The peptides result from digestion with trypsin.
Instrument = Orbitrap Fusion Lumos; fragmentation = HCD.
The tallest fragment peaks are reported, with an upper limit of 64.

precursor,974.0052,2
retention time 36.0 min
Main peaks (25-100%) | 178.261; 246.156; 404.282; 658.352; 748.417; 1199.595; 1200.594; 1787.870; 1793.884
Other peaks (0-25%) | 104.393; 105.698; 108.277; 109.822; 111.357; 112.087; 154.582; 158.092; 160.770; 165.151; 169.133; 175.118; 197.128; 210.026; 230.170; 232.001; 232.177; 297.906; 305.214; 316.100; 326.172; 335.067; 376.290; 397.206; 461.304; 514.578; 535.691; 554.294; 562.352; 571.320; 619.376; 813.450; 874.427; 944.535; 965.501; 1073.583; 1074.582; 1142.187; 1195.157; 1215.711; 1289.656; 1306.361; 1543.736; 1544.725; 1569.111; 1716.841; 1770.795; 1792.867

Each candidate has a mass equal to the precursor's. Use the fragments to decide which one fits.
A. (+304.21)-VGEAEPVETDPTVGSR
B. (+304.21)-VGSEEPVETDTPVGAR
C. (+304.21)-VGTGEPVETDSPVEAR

C.

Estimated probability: 0.99
What each peak is:
658.352  y6
404.282  b1
748.417  b5
246.156  y2
1199.595  y11
376.290  a1
305.214  cleaved tag
175.118  y1
571.320  y5
874.427  y8
461.304  b2
1289.656  b10
619.376  b4
169.133  PV-CO internal
326.172  EPV internal
944.535  b7
197.128  PV internal
562.352  b3
1543.736  y15
1073.583  b8
554.294  y5-NH3
397.206  PVEA internal
158.092  y1-NH3
112.087  imm(R-NH3)